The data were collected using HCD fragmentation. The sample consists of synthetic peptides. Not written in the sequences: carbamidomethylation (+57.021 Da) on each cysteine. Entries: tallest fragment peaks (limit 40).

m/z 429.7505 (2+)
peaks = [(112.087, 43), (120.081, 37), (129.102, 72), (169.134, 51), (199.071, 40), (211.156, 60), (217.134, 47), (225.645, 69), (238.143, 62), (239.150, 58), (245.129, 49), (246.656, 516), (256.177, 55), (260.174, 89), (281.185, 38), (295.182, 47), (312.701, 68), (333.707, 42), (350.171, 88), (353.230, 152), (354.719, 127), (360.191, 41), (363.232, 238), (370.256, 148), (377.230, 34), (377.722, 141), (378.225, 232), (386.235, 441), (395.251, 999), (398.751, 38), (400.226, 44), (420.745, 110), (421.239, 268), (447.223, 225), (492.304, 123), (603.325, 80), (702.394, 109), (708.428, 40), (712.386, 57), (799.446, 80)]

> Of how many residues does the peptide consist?
The peptide is 7 residues long.

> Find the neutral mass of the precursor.
Result 857.486 Da; calc: (m/z − 1.00728) × 2.

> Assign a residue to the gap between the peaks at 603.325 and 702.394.
A residue mass of 99.068, that of valine (V), matches the observed gap of 99.069.

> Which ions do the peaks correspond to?
112.087 [Imm-R-17], 120.081 [Imm-F], 217.134 [internal PF-28], 239.150 [b2-17], 245.129 [internal PF], 246.656 [b4-17^2+], 256.177 [b2], 295.182 [b5-17^2+], 350.171 [y3], 353.230 [internal VRP], 377.230 [b6^2+], 395.251 [b3-17], 420.745 [precursor-18^2+], 421.239 [precursor-17^2+], 447.223 [y4], 492.304 [b4-17], 603.325 [y5], 702.394 [y6]

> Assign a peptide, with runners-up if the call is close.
{"RVRPPFS": "99%"}

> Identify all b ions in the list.
b2 and b6.

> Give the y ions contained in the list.
y3, y4, y5 and y6.